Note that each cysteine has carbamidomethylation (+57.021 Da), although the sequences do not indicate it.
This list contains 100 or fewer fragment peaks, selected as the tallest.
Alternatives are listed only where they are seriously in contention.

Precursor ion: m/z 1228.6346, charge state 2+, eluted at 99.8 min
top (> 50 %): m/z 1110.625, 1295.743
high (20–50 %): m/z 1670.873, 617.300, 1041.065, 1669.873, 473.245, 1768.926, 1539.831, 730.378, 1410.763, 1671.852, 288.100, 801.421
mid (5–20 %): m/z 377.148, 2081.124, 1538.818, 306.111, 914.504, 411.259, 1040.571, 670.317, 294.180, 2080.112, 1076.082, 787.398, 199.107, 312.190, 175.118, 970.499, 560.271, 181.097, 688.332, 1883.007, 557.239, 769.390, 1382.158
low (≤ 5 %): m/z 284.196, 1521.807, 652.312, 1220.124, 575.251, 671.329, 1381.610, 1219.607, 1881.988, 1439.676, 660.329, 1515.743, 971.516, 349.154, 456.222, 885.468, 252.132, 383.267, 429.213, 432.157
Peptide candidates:
1) SSMAPTIVMQDGKPVLAIGSPGGSR [high]
PTMs: none; Formula: C104H178N30O34S2; Precursor mass error: -0.7 ppm; Intensity explained: 90%; Bonds covered: 16 of 24; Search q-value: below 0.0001; Source protein: Glutathione hydrolase proenzyme (ggt, Q5LVR7); Protein positions: 483-507; Organism: Ruegeria pomeroyi; Observed mass: 2455.255 Da; Residues the ladder does not order: S1-M3, P5-T6, G12-K13, P14-V15, P21-S24
Fragment matches: 175.118 y1, 181.097 internal PT-H2O, 199.107 internal PT, 284.196 internal VLA, 288.100 b3-H2O, 294.180 internal PTI-H2O, 306.111 b3, 312.190 internal PTI, 349.154 a4, 377.148 b4, 411.259 internal PTIV, 432.157 internal MQDG, 456.222 y5-NH3, 473.245 y5, 557.239 b6-H2O, 560.271 y6, 575.251 b6, 617.300 y7, 670.317 b7-H2O, 688.332 b7, 730.378 y8, 769.390 b8-H2O, 787.398 b8, 801.421 y9, 914.504 y10, 1040.571 y21++, 1041.065 y21++ iso1, 1076.082 y22++, 1110.625 y12, 1219.607 p-H2O++, 1220.124 p-NH3++, 1295.743 y14, 1410.763 y15, 1521.807 y16-NH3, 1538.818 y16, 1539.831 y16 iso1, 1669.873 y17, 1670.873 y17 iso1, 1768.926 y18, 1881.988 y19, 2080.112 y21, 2081.124 y21 iso1

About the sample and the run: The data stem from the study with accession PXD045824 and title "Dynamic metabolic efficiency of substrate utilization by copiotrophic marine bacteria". The study's record names Alteromonas macleodii and Ruegeria pomeroyi DSS-3. Sample conditions: strain: DSS-3; material: cells; medium: acetate. Digested with trypsin. MS/MS acquired on Orbitrap Fusion.